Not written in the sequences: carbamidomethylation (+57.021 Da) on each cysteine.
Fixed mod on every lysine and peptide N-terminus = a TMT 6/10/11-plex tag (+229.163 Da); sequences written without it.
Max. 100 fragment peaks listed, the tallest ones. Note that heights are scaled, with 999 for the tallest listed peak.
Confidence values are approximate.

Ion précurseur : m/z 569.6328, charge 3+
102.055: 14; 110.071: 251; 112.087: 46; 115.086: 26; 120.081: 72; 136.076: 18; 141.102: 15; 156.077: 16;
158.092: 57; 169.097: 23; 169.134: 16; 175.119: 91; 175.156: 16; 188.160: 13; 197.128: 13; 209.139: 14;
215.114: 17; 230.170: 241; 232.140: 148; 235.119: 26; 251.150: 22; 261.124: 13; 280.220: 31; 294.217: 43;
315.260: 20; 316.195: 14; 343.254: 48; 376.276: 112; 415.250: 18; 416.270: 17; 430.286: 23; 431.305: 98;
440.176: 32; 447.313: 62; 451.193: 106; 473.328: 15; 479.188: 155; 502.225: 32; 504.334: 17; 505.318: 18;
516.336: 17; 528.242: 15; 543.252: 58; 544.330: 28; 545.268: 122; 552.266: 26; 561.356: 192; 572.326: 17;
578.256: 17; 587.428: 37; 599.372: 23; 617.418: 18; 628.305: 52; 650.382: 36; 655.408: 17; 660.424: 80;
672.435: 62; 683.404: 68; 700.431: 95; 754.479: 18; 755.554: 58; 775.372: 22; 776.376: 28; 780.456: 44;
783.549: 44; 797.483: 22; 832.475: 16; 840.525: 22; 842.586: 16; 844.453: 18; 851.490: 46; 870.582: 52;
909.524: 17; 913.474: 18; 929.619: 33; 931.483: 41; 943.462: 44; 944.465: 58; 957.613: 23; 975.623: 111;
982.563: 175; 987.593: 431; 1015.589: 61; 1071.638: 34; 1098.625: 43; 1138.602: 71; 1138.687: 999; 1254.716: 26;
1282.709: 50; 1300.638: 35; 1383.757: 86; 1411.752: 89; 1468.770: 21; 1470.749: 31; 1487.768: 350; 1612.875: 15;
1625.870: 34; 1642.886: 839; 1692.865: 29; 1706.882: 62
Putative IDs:
1) LSNRPAFM[Oxidation]PSEGR | probable
Mods: oxidation on M8
Molecular formula: C70[13C]4H120N21[15N]O22S
Intensity explained: 30%
Cleavages seen: 9 of 12
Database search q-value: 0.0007
Protein match: Alpha-actinin-1 (ACTN1, P12814)
Position in protein: 347-359
Residues the ladder does not order: A6-F7, P9-E11
Peak identities:
102.055: imm E
112.087: imm R-NH3
120.081: imm F
158.092: y1-NH3
175.119: y1
215.114: y2-NH3
230.170: intact tag
232.140: y2
315.260: a1
343.254: b1
430.286: b2
516.336: a3
528.242: y5-NH3
544.330: b3
545.268: y5
628.305: y6-CH4SO
672.435: a4
683.404: b4-NH3
700.431: b4
775.372: y7-CH4SO
780.456: b5-NH3
797.483: b5
851.490: b6-NH3
943.462: y9-CH4SO
987.593: a7
1015.589: b7
1098.625: b8-CH4SO
1282.709: b10-CH4SO
1300.638: y12-CH4SO
1411.752: b11-CH4SO
1468.770: b12-CH4SO
1706.882: precursor

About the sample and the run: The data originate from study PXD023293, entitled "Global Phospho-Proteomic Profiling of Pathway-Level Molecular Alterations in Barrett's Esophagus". Source species: Homo sapiens. Sample conditions: material: esophageal biopsy; multiplexed: Barrett's esophagus, paired adjacent normal and non-Barrett's control biopsies. Digested with trypsin. Recorded on Q Exactive HF-X. Charge deconvolution was applied to those fragments whose charge was readable.